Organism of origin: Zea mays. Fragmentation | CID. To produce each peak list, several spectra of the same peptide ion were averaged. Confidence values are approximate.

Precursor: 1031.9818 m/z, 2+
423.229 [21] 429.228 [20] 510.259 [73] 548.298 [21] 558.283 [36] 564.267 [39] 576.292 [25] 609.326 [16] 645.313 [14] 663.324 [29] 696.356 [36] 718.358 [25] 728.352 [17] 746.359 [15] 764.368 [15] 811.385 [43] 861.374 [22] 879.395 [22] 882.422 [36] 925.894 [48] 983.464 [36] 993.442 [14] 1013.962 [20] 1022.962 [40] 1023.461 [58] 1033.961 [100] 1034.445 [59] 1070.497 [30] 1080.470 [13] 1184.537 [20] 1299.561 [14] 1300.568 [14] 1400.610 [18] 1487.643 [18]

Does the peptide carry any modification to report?
No, nothing to report.

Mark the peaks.
423.229: y3 +TFR | 510.259: y4 +S | 609.326: y5 +V | 696.356: y6 +S | 811.385: y7 +D | 882.422: y8 +A | 983.464: y9 +T | 1070.497: y10 +S | 1184.537: y11 +N | 1299.561: y12 +D | 1400.610: y13 +T | 1487.643: y14 +S | 861.374: y16^2 +SF | 925.894: y17^2 +E | 429.228: b4 | 576.292: b5 +F | 663.324: b6 +S | 764.368: b7 +T | 879.395: b8 +D | 993.442: b9 +N | 1080.470: b10 +S | 558.283: b5-H2O | 645.313: b6-H2O | 746.359: b7-H2O | 548.298: a5 | 1022.962: precursor-H2O^2 | 1023.461: precursor-NH3^2 | 1300.568: y12 iso1

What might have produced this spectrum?
LVESFSTDNSTADSVSTFR
Confidence: very strong
Runners-up: none found

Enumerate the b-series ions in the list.
b4, b5, b6, b7, b8, b9 and b10.

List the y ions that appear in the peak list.
y3, y4, y5, y6, y7, y8, y9, y10, y11, y12, y13, y14, y16 and y17.

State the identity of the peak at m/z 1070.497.
The m/z 1070.497 peak is y10, meaning the last 10 residues (STADSVSTFR), charge 1+.